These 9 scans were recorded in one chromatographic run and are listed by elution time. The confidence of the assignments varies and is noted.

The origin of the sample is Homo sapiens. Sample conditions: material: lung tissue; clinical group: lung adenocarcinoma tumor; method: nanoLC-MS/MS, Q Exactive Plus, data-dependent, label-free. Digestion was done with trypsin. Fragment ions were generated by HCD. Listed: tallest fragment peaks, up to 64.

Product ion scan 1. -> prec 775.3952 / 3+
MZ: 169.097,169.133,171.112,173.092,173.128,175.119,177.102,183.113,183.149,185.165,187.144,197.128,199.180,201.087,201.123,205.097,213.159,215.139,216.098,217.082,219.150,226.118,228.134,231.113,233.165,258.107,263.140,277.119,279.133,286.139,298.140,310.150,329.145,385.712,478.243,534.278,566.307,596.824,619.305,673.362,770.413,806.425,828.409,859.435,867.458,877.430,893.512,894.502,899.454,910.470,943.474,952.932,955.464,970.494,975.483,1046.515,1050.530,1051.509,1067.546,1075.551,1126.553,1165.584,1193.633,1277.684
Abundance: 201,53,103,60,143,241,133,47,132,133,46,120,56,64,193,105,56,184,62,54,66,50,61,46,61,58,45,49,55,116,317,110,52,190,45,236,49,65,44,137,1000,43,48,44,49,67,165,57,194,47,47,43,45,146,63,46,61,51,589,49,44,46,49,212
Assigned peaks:
| m/z | ion |
|---|---|
| 175.119 | y(1) |
| 673.362 | y(6) |
| 770.413 | y(7) |
| 385.712 | y(7)++ |
| 899.454 | y(8) |
| 970.494 | y(9) |
| 1067.546 | y(10) |
| 534.278 | y(10)++ |
| 1277.684 | y(12) |
| 205.097 | b(2) |
| 619.305 | b(6) |
| 975.483 | b(9) |
| 1046.515 | b(10) |
| 1050.530 | y(10)-NH3 |
| 177.102 | a(2) |
| 169.097 | internal AP |
| 173.092 | internal AT |
| 185.165 | internal LV-CO |
| 187.144 | internal TL-CO |
| 197.128 | internal TL-H2O |
| 201.087 | internal EA |
| 213.159 | internal LV |
| 215.139 | internal TL |
| 226.118 | internal PGA |
| 228.134 | internal VQ |
| 258.107 | internal QE |
| 277.119 | internal FE |
| 298.140 | internal EAP |
| 329.145 | internal QEA |
Peptide: GFEATLVQEAPIPAEPGALQER picked at isotope +1
Confidence: 0.80
Not ruled out: GFEATLVQ(+0.98)EAPIPAEPGALQER - 0.10
Either deamidation, or the instrument picked a heavier isotope.

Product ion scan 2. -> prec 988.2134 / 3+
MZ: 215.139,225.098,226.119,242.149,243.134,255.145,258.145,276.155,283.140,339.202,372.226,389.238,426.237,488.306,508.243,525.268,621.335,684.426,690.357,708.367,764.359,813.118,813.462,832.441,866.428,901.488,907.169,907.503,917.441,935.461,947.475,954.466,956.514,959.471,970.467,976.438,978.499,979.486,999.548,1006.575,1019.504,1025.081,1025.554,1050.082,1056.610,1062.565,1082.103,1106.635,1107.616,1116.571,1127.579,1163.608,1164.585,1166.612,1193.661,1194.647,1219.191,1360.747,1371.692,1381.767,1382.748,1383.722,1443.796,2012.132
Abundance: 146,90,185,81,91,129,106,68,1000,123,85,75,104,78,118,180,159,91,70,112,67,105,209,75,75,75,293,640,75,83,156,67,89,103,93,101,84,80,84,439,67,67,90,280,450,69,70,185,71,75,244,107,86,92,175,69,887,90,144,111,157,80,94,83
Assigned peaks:
| m/z | ion |
|---|---|
| 276.155 | y(2) |
| 389.238 | y(3) |
| 488.306 | y(4) |
| 684.426 | y(6) |
| 1056.610 | y(9) |
| 1193.661 | y(10) |
| 1443.796 | y(12) |
| 2012.132 | y(18) |
| 1006.575 | y(18)++ |
| 1050.082 | y(19)++ |
| 1106.635 | y(20)++ |
| 1219.191 | y(22)++ |
| 907.169 | y(25)+++ |
| 243.134 | b(2) |
| 525.268 | b(5) |
| 258.145 | y(2)-H2O |
| 508.243 | b(5)-NH3 |
| 215.139 | a(2) |
| 283.140 | internal PGQ |
| 339.202 | internal PQL |
| 426.237 | internal PQLS |
| 621.335 | internal PGQPQL |
| 907.503 | y(25)+++ isotope |
Peptide: LEPGQPQLSPGISTIHLHPQFPVVIEK picked at isotope +1
Confidence: 0.90

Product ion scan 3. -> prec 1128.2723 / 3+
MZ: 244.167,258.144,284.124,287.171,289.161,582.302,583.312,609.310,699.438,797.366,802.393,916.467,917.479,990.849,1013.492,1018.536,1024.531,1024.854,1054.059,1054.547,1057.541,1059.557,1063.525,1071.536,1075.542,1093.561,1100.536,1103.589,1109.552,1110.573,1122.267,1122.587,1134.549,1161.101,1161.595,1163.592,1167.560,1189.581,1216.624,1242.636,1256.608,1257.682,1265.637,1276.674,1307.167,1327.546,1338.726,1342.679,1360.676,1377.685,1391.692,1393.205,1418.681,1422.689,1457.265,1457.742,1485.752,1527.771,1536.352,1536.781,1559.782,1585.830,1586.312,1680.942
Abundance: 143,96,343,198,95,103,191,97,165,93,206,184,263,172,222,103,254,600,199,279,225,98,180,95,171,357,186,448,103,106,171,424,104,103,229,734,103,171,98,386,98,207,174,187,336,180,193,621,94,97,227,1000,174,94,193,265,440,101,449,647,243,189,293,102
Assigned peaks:
| m/z | ion |
|---|---|
| 1018.536 | y(17)++ |
| 1054.059 | y(18)++ |
| 1103.589 | y(19)++ |
| 1161.101 | y(20)++ |
| 1242.636 | y(21)++ |
| 1307.167 | y(22)++ |
| 1342.679 | y(23)++ |
| 1393.205 | y(24)++ |
| 1457.265 | y(25)++ |
| 1485.752 | y(26)++ |
| 1585.830 | y(28)++ |
| 1057.541 | y(28)+++ |
| 699.438 | b(7) |
| 1276.674 | b(12) |
| 1527.771 | y(27)-NH3++ |
| 1122.267 | parent-H2O+++ |
| 1122.587 | parent-NH3+++ |
| 258.144 | internal VTG |
| 287.171 | internal TGK |
| 1161.595 | y(20)++ isotope |
Peptide: VLVTGKTAEYDVAYGESHLFRVPSYQALLR
Confidence: 0.90

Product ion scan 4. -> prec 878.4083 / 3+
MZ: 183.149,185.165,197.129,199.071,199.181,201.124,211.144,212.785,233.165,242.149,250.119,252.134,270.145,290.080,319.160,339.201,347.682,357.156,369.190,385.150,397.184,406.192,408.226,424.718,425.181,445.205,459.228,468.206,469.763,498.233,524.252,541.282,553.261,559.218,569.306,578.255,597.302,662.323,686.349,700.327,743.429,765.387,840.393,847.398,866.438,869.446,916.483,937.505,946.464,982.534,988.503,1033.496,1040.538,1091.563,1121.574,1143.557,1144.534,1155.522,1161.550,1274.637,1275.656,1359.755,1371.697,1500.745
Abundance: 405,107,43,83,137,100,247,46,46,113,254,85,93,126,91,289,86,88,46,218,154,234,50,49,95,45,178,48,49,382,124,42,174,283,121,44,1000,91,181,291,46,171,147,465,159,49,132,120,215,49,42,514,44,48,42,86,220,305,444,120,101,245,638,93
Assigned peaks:
| m/z | ion |
|---|---|
| 319.160 | y(3) |
| 406.192 | y(4) |
| 553.261 | y(5) |
| 700.327 | y(6) |
| 847.398 | y(7) |
| 946.464 | y(8) |
| 1033.496 | y(9) |
| 1161.550 | y(10) |
| 1274.637 | y(11) |
| 1371.697 | y(12) |
| 686.349 | y(12)++ |
| 1500.745 | y(13) |
| 1143.557 | y(10)-H2O |
| 1144.534 | y(10)-NH3 |
| 252.134 | internal PAT-H2O |
| 270.145 | internal PAT |
| 339.201 | internal PIQ |
| 541.282 | internal VFFF |
| 559.218 | internal PATC(+57.02)E |
Peptide: (+43.01)-M(+15.99)DWLVPATC(+57.02)EPIQSVFFFSGDK
Confidence: 0.90
Not ruled out: (+43.01)-MDW(+15.99)LVPATC(+57.02)EPIQSVFFFSGDK - 0.05
The peaks do not settle the modification site.

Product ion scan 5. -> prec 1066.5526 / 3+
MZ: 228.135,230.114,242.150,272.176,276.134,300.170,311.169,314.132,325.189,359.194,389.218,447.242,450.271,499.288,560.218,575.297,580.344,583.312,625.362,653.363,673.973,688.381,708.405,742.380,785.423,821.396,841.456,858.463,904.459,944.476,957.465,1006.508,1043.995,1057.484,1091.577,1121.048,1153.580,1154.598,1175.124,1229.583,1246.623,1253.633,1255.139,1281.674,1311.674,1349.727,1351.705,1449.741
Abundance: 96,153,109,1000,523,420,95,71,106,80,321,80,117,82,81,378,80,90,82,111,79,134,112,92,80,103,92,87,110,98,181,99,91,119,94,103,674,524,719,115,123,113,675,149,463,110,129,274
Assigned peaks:
| m/z | ion |
|---|---|
| 450.271 | y(4) |
| 742.380 | y(6) |
| 841.456 | y(7) |
| 1153.580 | y(10) |
| 1281.674 | y(11) |
| 1175.124 | y(21)++ |
| 1255.139 | y(22)++ |
| 1311.674 | y(23)++ |
| 300.170 | b(2) |
| 447.242 | b(3) |
| 575.297 | b(4) |
| 688.381 | b(5) |
| 1246.623 | y(22)-NH3++ |
| 1229.583 | b(10)-NH3 |
| 272.176 | a(2) |
| 228.135 | internal NL |
| 242.150 | internal QI |
| 276.134 | internal FQ |
| 389.218 | internal IFQ |
Peptide: WIFQIC(+57.02)PATETIVENLKPNTVYEFGVK picked at isotope +1
Confidence: 0.90

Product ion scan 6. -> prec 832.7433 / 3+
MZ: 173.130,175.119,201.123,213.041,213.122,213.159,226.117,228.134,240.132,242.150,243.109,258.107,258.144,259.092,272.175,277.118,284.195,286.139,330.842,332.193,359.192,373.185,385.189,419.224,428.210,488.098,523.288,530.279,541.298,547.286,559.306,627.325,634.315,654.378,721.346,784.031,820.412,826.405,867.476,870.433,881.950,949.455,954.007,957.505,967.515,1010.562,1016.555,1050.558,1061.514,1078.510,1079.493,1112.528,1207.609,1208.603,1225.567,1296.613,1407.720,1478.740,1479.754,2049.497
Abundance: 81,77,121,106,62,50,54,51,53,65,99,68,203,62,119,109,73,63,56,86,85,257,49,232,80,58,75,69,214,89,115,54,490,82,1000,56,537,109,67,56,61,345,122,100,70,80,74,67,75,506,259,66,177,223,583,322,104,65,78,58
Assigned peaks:
| m/z | ion |
|---|---|
| 332.193 | y(4) |
| 419.224 | y(5) |
| 547.286 | y(6) |
| 634.315 | y(7) |
| 721.346 | y(8) |
| 820.412 | y(9) |
| 949.455 | y(10) |
| 1078.510 | y(11) |
| 1225.567 | y(12) |
| 1296.613 | y(13) |
| 826.405 | y(16)++ |
| 258.144 | b(3) |
| 359.192 | b(4) |
| 559.306 | b(6) |
| 201.123 | y(2)-NH3 |
| 240.132 | b(3)-H2O |
| 428.210 | b(5)-H2O |
| 541.298 | b(6)-H2O |
| 654.378 | b(7)-H2O |
| 228.134 | internal LN |
| 243.109 | internal NQ |
| 259.092 | internal EE |
| 277.118 | internal FE |
| 286.139 | internal LDG |
Peptide: SAVTSLLDGLNQAFEEVSSQSGGAK picked at isotope +1
Confidence: 0.70
Not ruled out: SAVTSLLDGLN(+0.98)QAFEEVSSQSGGAK - 0.15; SAVTSLLDGLNQ(+0.98)AFEEVSSQSGGAK - 0.05

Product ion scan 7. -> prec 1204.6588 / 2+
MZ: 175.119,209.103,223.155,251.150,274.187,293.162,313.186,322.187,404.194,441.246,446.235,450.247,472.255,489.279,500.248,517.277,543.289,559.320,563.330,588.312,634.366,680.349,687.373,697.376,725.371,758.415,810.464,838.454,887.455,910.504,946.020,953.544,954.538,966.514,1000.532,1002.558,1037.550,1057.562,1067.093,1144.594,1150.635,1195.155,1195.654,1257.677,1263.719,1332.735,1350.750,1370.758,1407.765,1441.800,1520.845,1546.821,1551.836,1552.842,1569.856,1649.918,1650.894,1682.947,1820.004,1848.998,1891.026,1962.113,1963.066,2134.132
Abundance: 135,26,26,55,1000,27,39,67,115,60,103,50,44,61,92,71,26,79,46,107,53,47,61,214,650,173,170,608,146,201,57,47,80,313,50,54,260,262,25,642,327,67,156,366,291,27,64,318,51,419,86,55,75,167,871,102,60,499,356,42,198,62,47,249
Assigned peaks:
| m/z | ion |
|---|---|
| 175.119 | y(1) |
| 274.187 | y(2) |
| 446.235 | y(4) |
| 559.320 | y(5) |
| 687.373 | y(6) |
| 758.415 | y(7) |
| 887.455 | y(8) |
| 1000.532 | y(9) |
| 1057.562 | y(10) |
| 1144.594 | y(11) |
| 1257.677 | y(12) |
| 1370.758 | y(13) |
| 1441.800 | y(14) |
| 1569.856 | y(15) |
| 1682.947 | y(16) |
| 1820.004 | y(17) |
| 910.504 | y(17)++ |
| 1891.026 | y(18) |
| 946.020 | y(18)++ |
| 1002.558 | y(19)++ |
| 404.194 | b(4) |
| 517.277 | b(5) |
| 588.312 | b(6) |
| 725.371 | b(7) |
| 838.454 | b(8) |
| 966.514 | b(9) |
| 1037.550 | b(10) |
| 1150.635 | b(11) |
| 1263.719 | b(12) |
| 1350.750 | b(13) |
| 1407.765 | b(14) |
| 1520.845 | b(15) |
| 1848.998 | b(18) |
| 2134.132 | b(21) |
| 1551.836 | y(15)-H2O |
| 1552.842 | y(15)-NH3 |
| 500.248 | b(5)-NH3 |
| 1332.735 | b(13)-H2O |
| 489.279 | a(5) |
| 697.376 | a(7) |
| 810.464 | a(8) |
| 1195.155 | parent-H2O++ |
| 1195.654 | parent-NH3++ |
| 209.103 | internal AH |
| 223.155 | internal HI-CO |
| 251.150 | internal HI |
| 313.186 | internal AQL |
| 322.187 | internal LAH |
| 450.247 | internal QLAH |
Peptide: FGAQLAHIQALISGIEAQLGDVR picked at isotope +1
Confidence: 0.90

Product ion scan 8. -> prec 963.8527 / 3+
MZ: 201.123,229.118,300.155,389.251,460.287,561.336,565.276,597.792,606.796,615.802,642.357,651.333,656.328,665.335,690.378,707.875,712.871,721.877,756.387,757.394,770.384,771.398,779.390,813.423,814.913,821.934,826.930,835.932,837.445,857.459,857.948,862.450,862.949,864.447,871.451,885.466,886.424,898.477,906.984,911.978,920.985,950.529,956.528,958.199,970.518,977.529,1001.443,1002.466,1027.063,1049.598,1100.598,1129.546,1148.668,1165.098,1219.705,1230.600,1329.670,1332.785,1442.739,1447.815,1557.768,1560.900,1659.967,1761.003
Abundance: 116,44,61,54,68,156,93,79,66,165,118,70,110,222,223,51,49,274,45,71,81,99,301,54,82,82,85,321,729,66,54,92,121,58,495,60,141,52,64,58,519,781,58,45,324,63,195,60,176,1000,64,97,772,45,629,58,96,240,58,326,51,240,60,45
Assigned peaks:
| m/z | ion |
|---|---|
| 389.251 | y(3) |
| 460.287 | y(4) |
| 561.336 | y(5) |
| 690.378 | y(6) |
| 837.445 | y(7) |
| 950.529 | y(8) |
| 1049.598 | y(9) |
| 1148.668 | y(10) |
| 1219.705 | y(11) |
| 1332.785 | y(12) |
| 1447.815 | y(13) |
| 1560.900 | y(14) |
| 1659.967 | y(15) |
| 1761.003 | y(16) |
| 642.357 | b(5) |
| 771.398 | b(6) |
| 886.424 | b(7) |
| 1001.443 | b(8) |
| 1129.546 | b(9) |
| 565.276 | b(9)++ |
| 1230.600 | b(10) |
| 615.802 | b(10)++ |
| 1329.670 | b(11) |
| 665.335 | b(11)++ |
| 1442.739 | b(12) |
| 721.877 | b(12)++ |
| 1557.768 | b(13) |
| 779.390 | b(13)++ |
| 835.932 | b(14)++ |
| 871.451 | b(15)++ |
| 920.985 | b(16)++ |
| 970.518 | b(17)++ |
| 1027.063 | b(18)++ |
| 1100.598 | b(19)++ |
| 606.796 | b(10)-H2O++ |
| 656.328 | b(11)-H2O++ |
| 712.871 | b(12)-H2O++ |
| 770.384 | b(13)-H2O++ |
| 826.930 | b(14)-H2O++ |
| 862.450 | b(15)-H2O++ |
| 911.978 | b(16)-H2O++ |
| 201.123 | internal TV |
| 229.118 | internal LD |
| 300.155 | internal DLA |
| 862.949 | b(15)-H2O++ isotope |
Peptide: RIKEDEDDKTVLDLAVVLFETATLR
Confidence: 0.99

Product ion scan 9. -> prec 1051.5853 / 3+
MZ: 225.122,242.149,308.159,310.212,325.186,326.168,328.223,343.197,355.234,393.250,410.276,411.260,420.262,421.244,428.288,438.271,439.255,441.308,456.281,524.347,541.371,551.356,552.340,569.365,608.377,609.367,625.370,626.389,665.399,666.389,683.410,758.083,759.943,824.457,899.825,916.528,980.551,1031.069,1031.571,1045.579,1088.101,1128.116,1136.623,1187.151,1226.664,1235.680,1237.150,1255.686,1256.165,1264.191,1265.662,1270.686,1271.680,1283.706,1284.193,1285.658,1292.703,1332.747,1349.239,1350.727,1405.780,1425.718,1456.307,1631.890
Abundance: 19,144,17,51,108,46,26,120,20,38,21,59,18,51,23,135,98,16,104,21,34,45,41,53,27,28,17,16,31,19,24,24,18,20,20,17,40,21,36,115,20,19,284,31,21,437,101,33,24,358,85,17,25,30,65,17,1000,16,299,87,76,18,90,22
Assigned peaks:
| m/z | ion |
|---|---|
| 759.943 | y(14)++ |
| 824.457 | y(15)++ |
| 916.528 | y(17)++ |
| 980.551 | y(19)++ |
| 1031.069 | y(20)++ |
| 1088.101 | y(21)++ |
| 1136.623 | y(22)++ |
| 1187.151 | y(23)++ |
| 1235.680 | y(24)++ |
| 1264.191 | y(25)++ |
| 1292.703 | y(26)++ |
| 1349.239 | y(27)++ |
| 1405.780 | y(28)++ |
| 1456.307 | y(29)++ |
| 242.149 | b(2) |
| 343.197 | b(3) |
| 456.281 | b(4) |
| 569.365 | b(5) |
| 626.389 | b(6) |
| 683.410 | b(7) |
| 1128.116 | y(22)-NH3++ |
| 1226.664 | y(24)-H2O++ |
| 1255.686 | y(25)-NH3++ |
| 1283.706 | y(26)-H2O++ |
| 1284.193 | y(26)-NH3++ |
| 225.122 | b(2)-NH3 |
| 325.186 | b(3)-H2O |
| 326.168 | b(3)-NH3 |
| 438.271 | b(4)-H2O |
| 439.255 | b(4)-NH3 |
| 551.356 | b(5)-H2O |
| 552.340 | b(5)-NH3 |
| 608.377 | b(6)-H2O |
| 609.367 | b(6)-NH3 |
| 665.399 | b(7)-H2O |
| 666.389 | b(7)-NH3 |
| 428.288 | a(4) |
| 541.371 | a(5) |
| 1045.579 | parent-H2O+++ |
| 310.212 | internal LTL-H2O |
| 328.223 | internal LTL |
| 441.308 | internal LTLL |
| 1031.571 | y(20)++ isotope |
Peptide: QLTLLGGPTPNTGAALEFVLRNILVSSAGSR
Confidence: 0.90